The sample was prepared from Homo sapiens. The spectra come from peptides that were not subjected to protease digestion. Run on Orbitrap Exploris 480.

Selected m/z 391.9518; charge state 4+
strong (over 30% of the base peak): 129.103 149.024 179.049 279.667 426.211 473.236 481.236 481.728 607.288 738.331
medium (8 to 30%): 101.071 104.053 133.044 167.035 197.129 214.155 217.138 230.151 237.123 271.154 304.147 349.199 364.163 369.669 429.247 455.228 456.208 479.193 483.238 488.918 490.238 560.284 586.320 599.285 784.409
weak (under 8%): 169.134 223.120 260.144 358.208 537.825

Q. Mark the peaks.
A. 481.73 -> y8-17(2+), 473.24 -> b4, 179.05 -> y1, 738.33 -> y6, 426.21 -> y7(2+), 607.29 -> y5, 481.24 -> y8-18(2+), 101.07 -> imm. Q, 369.67 -> y6(2+), 479.19 -> y4, 104.05 -> imm. M, 230.15 -> b2, 237.12 -> b4(2+), 490.24 -> y8(2+), 455.23 -> b4-18, 364.16 -> y3, 304.15 -> y5(2+), 133.04 -> imm. C(cam), 456.21 -> b4-17, 586.32 -> b5, 429.25 -> int. KDGK, 358.21 -> b3, 260.14 -> int. MK

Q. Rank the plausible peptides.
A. TKQDIQIMKDGKC[Carbamidomethyl], 99%